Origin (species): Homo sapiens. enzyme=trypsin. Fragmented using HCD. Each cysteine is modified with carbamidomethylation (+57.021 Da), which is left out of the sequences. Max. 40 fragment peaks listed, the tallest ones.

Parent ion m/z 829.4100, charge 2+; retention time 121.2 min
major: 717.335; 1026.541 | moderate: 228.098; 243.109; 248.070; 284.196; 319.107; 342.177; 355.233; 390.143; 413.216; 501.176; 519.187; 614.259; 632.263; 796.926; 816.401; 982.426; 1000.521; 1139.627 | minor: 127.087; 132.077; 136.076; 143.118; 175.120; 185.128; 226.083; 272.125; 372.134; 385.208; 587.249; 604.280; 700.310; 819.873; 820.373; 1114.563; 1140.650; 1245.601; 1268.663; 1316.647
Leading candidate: SCAAELPLVPCNQAK (prob. 99%)
Mods: only the fixed ones
Precursor mass error: +5.5 ppm
What each peak is:
y6	717.335
y7	816.401
y9	1026.541
y10	1139.627
y11	1268.663
b2	248.070
b3	319.107
b4	390.143
b5	519.187
b6	632.263
y6-NH3	700.310
b4-H2O	372.134
b5-H2O	501.176
b6-H2O	614.259
a6	604.280
internal NQ	243.109
internal AAE	272.125
internal AAEL	385.208